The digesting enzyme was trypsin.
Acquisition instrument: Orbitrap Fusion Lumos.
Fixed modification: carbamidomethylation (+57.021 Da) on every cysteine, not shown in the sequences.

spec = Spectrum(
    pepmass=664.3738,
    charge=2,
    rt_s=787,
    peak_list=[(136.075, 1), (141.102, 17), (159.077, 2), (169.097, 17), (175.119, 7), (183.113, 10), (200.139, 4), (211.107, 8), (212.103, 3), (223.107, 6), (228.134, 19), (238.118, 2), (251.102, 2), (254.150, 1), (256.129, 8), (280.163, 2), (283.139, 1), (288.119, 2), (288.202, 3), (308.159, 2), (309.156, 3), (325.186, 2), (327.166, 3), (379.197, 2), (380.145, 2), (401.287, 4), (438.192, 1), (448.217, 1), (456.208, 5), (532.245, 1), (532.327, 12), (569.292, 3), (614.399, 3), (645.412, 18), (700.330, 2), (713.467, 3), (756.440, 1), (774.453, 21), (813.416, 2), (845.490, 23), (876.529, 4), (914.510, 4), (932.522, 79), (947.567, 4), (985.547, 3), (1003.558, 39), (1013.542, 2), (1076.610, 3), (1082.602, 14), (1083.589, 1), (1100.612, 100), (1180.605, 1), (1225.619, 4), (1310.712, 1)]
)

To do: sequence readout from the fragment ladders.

Since the precursor at m/z 664.3738 has charge 2+, its neutral mass is 1326.733 Da.

y series, C-terminal end first, starting from the mass of water plus a proton (19.018):
y1 175.119: +156.101 = R
y2 288.202: +113.083 = L/I
y3 401.287: +113.085 = L/I
y4 532.327: +131.040 = M
y5 645.412: +113.085 = L/I
y6 774.453: +129.041 = E
y7 845.490: +71.037 = A
y8 932.522: +87.032 = S
y9 1003.558: +71.036 = A
y10 1100.612: +97.054 = P
End of the y ladder to MH+: 227.13 = a gap (could be A + R, or L/I + N, or Q + V, in either order)

Here is the b series, read from the N-terminus and starting from a proton (1.007):
b2 228.134: +227.127 = a gap (could be A + R, or L/I + N, or Q + V, in either order)
b3 325.186: +97.052 = P

What the steps support is [227.127 Da]PASAELMLLR; they leave the rest open. Read L as L or I.

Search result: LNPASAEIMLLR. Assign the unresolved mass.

227.127: LN, 227.127 by calculation
The whole peptide comes to 1326.733 Da, against 1326.733 measured.

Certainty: almost certain
Labelled peaks: {"141.102": "int. PA-CO", "159.077": "int. AS", "169.097": "int. PA", "175.119": "y1+", "200.139": "a2+", "211.107": "b2-NH3+", "212.103": "int. NP", "228.134": "b2+", "238.118": "int. PAS-H2O", "256.129": "int. PAS", "283.139": "int. NPA", "288.119": "int. SAE", "288.202": "y2+", "308.159": "b3-NH3+", "325.186": "b3+", "327.166": "int. PASA", "379.197": "b4-NH3+", "401.287": "y3+", "456.208": "int. PASAE", "532.327": "y4+", "569.292": "int. PASAEI", "645.412": "y5+", "756.440": "y6-H2O+", "774.453": "y6+", "845.490": "y7+", "914.510": "y8-H2O+", "932.522": "y8+", "985.547": "y9-H2O+", "1003.558": "y9+", "1082.602": "y10-H2O+", "1083.589": "y10-NH3+", "1100.612": "y10+"}